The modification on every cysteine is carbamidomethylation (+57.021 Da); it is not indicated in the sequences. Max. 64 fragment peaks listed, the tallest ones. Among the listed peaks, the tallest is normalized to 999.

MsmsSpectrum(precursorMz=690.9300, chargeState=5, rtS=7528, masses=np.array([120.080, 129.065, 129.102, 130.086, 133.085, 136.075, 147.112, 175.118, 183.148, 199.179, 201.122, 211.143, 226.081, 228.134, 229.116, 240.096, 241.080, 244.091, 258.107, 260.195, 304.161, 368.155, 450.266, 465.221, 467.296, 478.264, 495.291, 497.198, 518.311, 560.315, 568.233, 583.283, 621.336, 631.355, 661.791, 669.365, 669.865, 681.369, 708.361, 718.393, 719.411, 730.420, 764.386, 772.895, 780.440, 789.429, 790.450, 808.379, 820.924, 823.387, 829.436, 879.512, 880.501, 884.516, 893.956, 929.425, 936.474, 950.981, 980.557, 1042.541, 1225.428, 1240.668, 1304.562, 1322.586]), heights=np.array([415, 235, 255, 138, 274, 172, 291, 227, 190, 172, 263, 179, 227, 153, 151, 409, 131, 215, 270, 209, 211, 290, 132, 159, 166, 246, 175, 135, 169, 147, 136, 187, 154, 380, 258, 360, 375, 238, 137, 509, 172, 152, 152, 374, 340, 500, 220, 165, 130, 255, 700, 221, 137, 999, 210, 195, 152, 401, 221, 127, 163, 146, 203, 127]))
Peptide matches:
1. EQQEAIEHIDEVQ[Deamidated]NEIDRLNEQASEEILK, weak, 45%
2. EQQEAIEHIDEVQNEIDRLNEQASEEILK picked at isotope +1, very weak, 35%
3. EQQEAIEHIDEVQN[Deamidated]EIDRLNEQASEEILK, very weak, 5%
From protein: Protein SET (SET, Q01105); Taxon: Homo sapiens; Neutral mass: 3449.614 Da
Annotation (best match): 129.102 = y1-H2O, 130.086 = y1-NH3, 147.112 = y1, 240.096 = b2-H2O, 241.080 = b2-NH3, 258.107 = b2, 260.195 = y2, 368.155 = b3-H2O, 497.198 = b4-H2O, 568.233 = b5-H2O, 661.791 = b11(2+), 718.393 = y6, 764.386 = y13-NH3(2+), 772.895 = y13(2+), 789.429 = y7, 820.924 = y14-NH3(2+), 829.436 = y14(2+), 893.956 = y15(2+), 950.981 = y16(2+), 1304.562 = b11-H2O, 1322.586 = b11

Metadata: Taxon: Homo sapiens. Conditions of this sample: run type: fraction series; strain: HEK293; material: cells; dose: 1 mg peptide; fraction: 01. Protein cleavage by trypsin. Peptide fragmentation: HCD.